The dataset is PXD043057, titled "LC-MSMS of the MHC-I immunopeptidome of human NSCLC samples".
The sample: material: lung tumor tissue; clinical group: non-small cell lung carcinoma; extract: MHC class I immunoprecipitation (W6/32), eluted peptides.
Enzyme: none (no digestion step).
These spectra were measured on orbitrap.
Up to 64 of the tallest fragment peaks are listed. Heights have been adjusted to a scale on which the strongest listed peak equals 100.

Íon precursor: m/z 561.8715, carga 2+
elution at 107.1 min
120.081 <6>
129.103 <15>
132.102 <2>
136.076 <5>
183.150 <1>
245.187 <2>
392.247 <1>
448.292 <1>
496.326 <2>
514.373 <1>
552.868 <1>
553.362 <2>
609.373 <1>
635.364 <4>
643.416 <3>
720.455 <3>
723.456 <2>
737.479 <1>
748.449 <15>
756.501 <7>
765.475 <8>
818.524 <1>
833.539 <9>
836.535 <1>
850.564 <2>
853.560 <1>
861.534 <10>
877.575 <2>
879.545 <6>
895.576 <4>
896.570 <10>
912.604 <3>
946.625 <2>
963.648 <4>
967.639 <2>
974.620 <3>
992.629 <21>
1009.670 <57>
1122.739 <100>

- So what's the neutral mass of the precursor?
  The expression (m/z − 1.00728) × 2 evaluates to 1121.728 Da.

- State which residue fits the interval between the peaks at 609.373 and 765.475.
  The residue matching the gap of 156.102 is arginine (R), residue mass 156.101.

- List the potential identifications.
  #1 IPRLERILL (prob. 99%)

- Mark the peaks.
    1122.739 parent
  992.629 y8-NH3
  748.449 b6-NH3
  861.534 b7-NH3
  765.475 b6
  756.501 y6
  895.576 y7-NH3
  974.620 b8-NH3
  643.416 y5
  912.604 y7
  553.362 parent-NH3 2+
  132.102 y1
  496.326 b8 2+
  245.187 y2
  514.373 y4
  183.150 a2
  448.292 y7-NH3 2+
  737.479 a6
  609.373 b5
  552.868 parent-H2O 2+

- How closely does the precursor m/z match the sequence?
  0.0 ppm, based on a calculated m/z of 561.8715.

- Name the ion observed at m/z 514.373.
  You are looking at y4 at m/z 514.373, which corresponds to the last 4 residues (RILL), charge 1+.

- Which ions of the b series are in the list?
  b5, b6 and b8.